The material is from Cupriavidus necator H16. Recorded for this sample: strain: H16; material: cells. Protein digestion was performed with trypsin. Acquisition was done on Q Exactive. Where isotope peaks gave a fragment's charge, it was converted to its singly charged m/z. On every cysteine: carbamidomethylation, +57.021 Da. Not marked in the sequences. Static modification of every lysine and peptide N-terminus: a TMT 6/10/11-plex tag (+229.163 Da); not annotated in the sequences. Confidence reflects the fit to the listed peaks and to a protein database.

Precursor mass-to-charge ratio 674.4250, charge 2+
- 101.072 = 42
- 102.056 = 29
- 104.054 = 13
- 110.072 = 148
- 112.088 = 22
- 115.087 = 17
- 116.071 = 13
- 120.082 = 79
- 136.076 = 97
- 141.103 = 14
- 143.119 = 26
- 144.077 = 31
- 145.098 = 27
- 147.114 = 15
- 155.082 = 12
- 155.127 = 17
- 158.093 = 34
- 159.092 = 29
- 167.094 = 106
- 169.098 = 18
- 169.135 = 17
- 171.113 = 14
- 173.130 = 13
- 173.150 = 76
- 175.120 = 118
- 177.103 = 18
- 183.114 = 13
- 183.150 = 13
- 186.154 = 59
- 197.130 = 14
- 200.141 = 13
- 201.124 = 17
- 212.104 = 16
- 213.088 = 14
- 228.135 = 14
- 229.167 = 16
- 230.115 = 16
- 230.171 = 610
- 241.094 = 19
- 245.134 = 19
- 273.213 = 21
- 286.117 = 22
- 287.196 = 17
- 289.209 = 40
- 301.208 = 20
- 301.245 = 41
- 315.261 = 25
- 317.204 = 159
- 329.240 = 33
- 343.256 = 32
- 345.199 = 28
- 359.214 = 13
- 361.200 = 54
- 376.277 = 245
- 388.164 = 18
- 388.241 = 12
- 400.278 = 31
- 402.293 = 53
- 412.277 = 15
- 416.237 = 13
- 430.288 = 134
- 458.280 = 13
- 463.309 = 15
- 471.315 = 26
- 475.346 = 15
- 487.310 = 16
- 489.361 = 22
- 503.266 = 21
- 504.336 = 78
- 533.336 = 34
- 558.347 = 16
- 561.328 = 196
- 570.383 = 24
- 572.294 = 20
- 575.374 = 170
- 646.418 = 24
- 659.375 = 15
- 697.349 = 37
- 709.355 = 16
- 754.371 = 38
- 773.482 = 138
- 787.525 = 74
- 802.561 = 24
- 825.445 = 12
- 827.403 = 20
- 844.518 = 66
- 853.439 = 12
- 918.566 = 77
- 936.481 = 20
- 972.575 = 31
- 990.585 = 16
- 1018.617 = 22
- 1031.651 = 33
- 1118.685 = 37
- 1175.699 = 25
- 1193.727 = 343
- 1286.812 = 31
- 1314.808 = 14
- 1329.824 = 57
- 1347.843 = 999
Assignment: SIMLVAQK
Probability: 0.99
Other possibilities: none
Formula: C55[13C]8H112N12[15N]2O15S | Theoretical neutral mass: 1346.8361 Da | Error: -0.5 ppm | Share of listed intensity explained: 56% | Bonds covered: 6 of 7 | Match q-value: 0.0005 | Taxon: Cupriavidus necator | Order not fixed by the main ion series: L4-V5
Peak assignments: 1347.843: p; 230.171: intact tag; 376.277: y1; 561.328: b3; 575.374: y3; 317.204: b1; 773.482: b5; 430.288: b2; 504.336: y2; 918.566: y6; 787.525: y5; 844.518: b6; 402.293: a2; 101.072: imm(Q); 289.209: a1; 533.336: a3; 1031.651: y7; 972.575: b7; 558.347: y3-NH3; 487.310: y2-NH3; 412.277: b2-H2O; 104.054: imm(M)